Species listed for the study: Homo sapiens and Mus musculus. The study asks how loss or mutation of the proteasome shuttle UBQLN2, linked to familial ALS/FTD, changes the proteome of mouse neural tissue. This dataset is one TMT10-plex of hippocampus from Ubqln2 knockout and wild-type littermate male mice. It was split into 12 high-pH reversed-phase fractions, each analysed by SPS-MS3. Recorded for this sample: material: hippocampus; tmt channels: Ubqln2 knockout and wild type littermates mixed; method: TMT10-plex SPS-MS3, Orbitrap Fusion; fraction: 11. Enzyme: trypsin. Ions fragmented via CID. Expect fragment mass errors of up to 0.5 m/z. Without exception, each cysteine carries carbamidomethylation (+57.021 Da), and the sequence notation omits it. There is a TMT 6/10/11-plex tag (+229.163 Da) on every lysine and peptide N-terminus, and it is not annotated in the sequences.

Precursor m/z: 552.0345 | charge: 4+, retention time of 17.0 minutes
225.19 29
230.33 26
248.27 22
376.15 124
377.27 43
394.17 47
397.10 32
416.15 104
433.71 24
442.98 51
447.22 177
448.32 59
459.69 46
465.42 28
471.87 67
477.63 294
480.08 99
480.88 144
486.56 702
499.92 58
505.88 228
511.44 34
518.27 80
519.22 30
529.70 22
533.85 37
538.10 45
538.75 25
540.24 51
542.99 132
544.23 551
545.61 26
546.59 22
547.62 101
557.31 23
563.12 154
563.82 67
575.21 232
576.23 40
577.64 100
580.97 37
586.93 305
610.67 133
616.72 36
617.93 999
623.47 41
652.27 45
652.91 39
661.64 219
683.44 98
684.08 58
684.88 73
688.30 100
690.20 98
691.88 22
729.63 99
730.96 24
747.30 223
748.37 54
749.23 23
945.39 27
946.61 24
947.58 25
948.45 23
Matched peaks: 376.15: y1 +K, 447.22: y2 +A, 518.27: y3 +A, 575.21: y4 +G, 690.20: y5 +D, 747.30: y6 +G, 486.56: y8^2 +SH, 416.15: y10^3 +CD, 394.17: b3^2 +KAE, 480.08: b5^2 +GD, 617.93: b7^2 +CD, 661.64: b8^2 +S, 729.63: b9^2 +H, 505.88: b10^3 +G, 563.12: b12^3 +DG, 586.93: b13^3 +A, 610.67: b14^3 +A, 477.63: y8-NH3^2 or y8-H2O^2, 544.23: y9^2 or b11^3, 547.62: p-H2O^4, 377.27: y1 isotope, 448.32: y2 isotope, 519.22: y3 isotope, 576.23: y4 isotope, 748.37: y6 isotope
Suggested sequence: KAEGDCDSHGDGAAK
Confidence in the match: secure, 99%
Also possible: none close
Error: -0.5 ppm
Matched intensity: 74%
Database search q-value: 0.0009
Protein match: Neuron navigator 3 (Nav3, Q80TN7)
Residues: 947-961